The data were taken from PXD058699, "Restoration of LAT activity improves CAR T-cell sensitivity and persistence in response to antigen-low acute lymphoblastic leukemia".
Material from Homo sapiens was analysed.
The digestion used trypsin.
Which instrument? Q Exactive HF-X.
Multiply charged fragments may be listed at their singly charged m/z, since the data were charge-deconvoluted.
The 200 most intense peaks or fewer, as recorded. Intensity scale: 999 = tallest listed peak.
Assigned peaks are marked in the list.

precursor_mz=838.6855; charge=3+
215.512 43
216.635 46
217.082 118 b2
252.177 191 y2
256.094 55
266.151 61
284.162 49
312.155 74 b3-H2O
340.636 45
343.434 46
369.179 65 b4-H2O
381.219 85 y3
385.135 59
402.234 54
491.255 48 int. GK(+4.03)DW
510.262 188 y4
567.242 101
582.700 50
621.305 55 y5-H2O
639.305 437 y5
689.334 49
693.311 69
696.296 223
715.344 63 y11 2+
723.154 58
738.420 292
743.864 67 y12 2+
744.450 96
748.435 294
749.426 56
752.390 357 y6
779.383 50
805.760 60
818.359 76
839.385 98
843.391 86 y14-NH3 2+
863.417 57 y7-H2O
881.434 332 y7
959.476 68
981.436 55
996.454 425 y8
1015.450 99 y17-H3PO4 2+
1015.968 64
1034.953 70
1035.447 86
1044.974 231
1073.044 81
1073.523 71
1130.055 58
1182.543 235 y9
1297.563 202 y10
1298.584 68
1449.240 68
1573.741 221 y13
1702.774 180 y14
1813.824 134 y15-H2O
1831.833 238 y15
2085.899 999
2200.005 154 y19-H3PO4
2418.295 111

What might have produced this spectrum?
{"ESLGS(+79.97)EEESGK(+4.03)DWDELEEEAR(+6.02)": "fairly high"}

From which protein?
FACT complex subunit SPT16 (SUPT16H, Q9Y5B9), residues 978 to 998.

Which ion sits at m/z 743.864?
m/z 743.864 is y12 2+: the last 12 residues (GKDWDELEEEAR), charge 2+.

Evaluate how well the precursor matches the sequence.
The theoretical value, m/z 838.6861, yields a relative error of -0.7 ppm.